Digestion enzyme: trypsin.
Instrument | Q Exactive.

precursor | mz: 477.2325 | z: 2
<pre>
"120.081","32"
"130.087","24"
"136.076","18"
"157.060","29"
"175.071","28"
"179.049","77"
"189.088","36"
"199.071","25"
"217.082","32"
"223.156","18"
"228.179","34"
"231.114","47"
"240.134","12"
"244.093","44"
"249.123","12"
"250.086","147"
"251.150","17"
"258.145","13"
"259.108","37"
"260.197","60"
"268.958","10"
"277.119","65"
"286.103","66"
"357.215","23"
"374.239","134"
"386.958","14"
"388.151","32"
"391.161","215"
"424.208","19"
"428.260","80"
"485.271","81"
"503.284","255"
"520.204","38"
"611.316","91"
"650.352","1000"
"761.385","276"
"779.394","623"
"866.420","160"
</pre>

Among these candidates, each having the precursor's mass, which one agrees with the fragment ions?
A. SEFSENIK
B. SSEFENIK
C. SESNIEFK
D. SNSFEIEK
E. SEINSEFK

Answer B: SSEFENIK.

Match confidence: 99%
Assigned peaks:
260.197	y2
374.239	y3
503.284	y4
650.352	y5
779.394	y6
866.420	y7
175.071	b2
130.087	y1-NH3
357.215	y3-NH3
485.271	y4-H2O
761.385	y6-H2O
157.060	b2-H2O
286.103	b3-H2O
189.088	internal SE-CO
199.071	internal SE-H2O
217.082	internal SE
244.093	internal EN
249.123	internal EF-CO
259.108	internal EF-H2O
277.119	internal EF
391.161	internal FEN
520.204	internal EFEN
120.081	immonium F